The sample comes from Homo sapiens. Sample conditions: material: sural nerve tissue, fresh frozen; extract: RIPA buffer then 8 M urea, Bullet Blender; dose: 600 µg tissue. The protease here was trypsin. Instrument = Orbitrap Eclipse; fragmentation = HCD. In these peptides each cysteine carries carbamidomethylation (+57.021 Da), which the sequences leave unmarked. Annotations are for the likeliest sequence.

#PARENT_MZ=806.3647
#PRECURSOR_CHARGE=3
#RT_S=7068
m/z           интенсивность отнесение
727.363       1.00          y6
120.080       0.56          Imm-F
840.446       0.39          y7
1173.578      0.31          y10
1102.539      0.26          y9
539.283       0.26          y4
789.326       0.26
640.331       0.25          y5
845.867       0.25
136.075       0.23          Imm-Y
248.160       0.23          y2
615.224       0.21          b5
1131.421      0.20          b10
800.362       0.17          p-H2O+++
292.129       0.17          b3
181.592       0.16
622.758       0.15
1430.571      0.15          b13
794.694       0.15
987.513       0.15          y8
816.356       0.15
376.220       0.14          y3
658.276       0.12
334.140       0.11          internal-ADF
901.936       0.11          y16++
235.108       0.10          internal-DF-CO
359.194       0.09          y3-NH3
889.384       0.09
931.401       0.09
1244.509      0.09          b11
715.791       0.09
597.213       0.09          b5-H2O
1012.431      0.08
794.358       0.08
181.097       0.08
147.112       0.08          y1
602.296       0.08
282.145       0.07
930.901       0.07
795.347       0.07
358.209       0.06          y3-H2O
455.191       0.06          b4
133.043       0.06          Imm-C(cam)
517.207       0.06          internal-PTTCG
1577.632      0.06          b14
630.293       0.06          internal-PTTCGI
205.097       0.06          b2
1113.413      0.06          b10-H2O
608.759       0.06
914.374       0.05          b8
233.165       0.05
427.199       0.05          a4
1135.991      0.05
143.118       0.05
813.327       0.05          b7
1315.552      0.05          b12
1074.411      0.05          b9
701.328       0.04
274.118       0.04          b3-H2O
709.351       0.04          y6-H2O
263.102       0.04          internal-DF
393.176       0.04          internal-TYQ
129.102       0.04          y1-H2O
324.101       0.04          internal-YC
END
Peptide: FGSYCPTTCGIADFLSTYQTK
Posterior probability: 0.99
Modified residues: only the fixed ones; Monoisotopic mass: 2416.0715 Da; Precursor mass error: +0.3 ppm; Bonds covered: 18 of 20; Source protein: Fibrinogen gamma chain (FGG, P02679); Position in protein: 41-61